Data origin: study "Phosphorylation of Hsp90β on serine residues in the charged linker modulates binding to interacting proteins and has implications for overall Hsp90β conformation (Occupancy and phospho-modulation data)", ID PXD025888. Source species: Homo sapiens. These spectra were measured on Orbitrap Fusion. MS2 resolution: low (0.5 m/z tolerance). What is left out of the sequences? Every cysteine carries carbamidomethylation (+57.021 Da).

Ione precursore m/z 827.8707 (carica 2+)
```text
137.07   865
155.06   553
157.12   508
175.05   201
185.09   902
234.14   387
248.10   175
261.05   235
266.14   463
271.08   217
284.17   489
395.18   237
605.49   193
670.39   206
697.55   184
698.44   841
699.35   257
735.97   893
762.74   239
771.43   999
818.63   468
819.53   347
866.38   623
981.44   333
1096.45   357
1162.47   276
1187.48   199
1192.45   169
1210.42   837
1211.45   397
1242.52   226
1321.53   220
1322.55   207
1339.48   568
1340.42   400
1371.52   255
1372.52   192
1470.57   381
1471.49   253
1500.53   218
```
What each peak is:
m/z 155.06: y1 +K[Label:13C(6)15N(2)]
m/z 284.17: y2 +E
m/z 866.38: y7
m/z 981.44: y8 +D
m/z 1096.45: y9 +D
m/z 1210.42: y10 +N
m/z 1339.48: y11 +E
m/z 670.39: y11 2+
m/z 1470.57: y12 +M
m/z 735.97: y12 2+
m/z 771.43: y13 2+ +A
m/z 185.09: b2 +IA
m/z 1242.52: b11
m/z 1371.52: b12 +E
m/z 1500.53: b13 +E
m/z 137.07: y1-H2O
m/z 266.14: y2-H2O
m/z 395.18: y3-H2O
m/z 1192.45: y10-H2O
m/z 1321.53: y11-H2O
m/z 157.12: a2
m/z 762.74: y13-H2O 2+ or y13-NH3 2+
m/z 818.63: prec-H2O 2+
m/z 1211.45: y10 M+1
m/z 1322.55: y11-H2O M+1
m/z 1340.42: y11 M+1
m/z 1372.52: b12 M+1
m/z 1471.49: y12 M+1
Suggested sequence: IAMENDDGR[Label:13C(6)15N(4)]TEEEK[Label:13C(6)15N(2)]
Probability correct: 0.99
Other candidates: none close
Modified residues: a heavy SILAC label on R9 and a heavy SILAC label on K14
Elemental formula: C52[13C]12H105N13[15N]6O29S
Mass error: -0.2 ppm
Explained intensity: 78%
Cleavages seen: 10 of 13
Order not fixed by the main ion series: G8-E11